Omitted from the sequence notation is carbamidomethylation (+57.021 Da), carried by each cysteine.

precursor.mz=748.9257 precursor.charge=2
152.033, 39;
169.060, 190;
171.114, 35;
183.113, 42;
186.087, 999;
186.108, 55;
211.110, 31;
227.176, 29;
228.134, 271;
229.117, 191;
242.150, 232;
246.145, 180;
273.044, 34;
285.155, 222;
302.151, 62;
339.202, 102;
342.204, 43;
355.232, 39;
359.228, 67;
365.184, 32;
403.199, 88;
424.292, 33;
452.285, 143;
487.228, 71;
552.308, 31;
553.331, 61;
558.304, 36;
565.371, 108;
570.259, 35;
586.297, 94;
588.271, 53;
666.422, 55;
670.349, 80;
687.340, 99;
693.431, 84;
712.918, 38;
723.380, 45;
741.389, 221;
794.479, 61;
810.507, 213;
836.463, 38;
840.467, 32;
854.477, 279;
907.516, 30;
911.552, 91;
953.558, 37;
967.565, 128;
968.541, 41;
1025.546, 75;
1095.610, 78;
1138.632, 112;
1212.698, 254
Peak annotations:
169.060  b2-NH3
171.114  internal GL
186.087  b2
227.176  internal IL
228.134  y2-H2O
229.117  y2-NH3
242.150  internal LQ
246.145  y2
285.155  b3
302.151  internal PGF
339.202  internal PGLA
342.204  y3-NH3
355.232  internal ILQ
359.228  y3
365.184  b4-NH3
403.199  internal PGFT
452.285  internal PGLAI
558.304  a6
565.371  internal PGLAIL
586.297  b6
687.340  b7
810.507  y8
911.552  y9
1025.546  b11
1138.632  b12
1212.698  y12
Matches:
1. GQVPGFTPGLAILQV: firm, 99%
PTMs: none; Elemental formula: C70H113N17O19; Precursor error: -2.0 ppm; Matched intensity: 70%; Bond coverage: 7 of 14; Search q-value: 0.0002; Measured neutral mass: 1495.837 Da; Cleavage: one end was not made by the enzyme; Order not shown by the fragments: G1-Q2, P4-F6, P8-A11, Q14-V15

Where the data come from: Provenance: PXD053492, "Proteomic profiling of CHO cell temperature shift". This one is from Cricetulus griseus. Digest: trypsin. Run on Orbitrap Eclipse, fragmented with HCD.